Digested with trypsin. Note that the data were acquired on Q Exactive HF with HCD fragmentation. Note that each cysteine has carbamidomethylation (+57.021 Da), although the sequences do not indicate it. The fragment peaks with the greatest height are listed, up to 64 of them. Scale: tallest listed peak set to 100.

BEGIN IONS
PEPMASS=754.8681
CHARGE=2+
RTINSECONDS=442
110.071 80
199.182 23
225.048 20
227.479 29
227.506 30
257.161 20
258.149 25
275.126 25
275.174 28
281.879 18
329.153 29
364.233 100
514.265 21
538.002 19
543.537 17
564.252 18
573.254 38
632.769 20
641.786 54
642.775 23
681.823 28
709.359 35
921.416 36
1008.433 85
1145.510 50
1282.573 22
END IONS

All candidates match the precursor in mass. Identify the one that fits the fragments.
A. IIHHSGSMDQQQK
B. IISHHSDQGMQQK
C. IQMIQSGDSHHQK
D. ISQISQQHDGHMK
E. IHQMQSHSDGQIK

Answer: A (IIHHSGSMDQQQK).

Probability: 99%
Fragment ions: 275.17 -> y2, 921.42 -> y8, 1008.43 -> y9, 1145.51 -> y10, 573.25 -> y10++, 1282.57 -> y11, 641.79 -> y11++, 364.23 -> b3, 681.82 -> b12++, 257.16 -> y2-H2O, 258.15 -> y2-NH3, 514.27 -> y4-NH3, 564.25 -> y10-H2O++, 632.77 -> y11-H2O++, 199.18 -> a2, 275.13 -> internal-HH, 110.07 -> Imm-H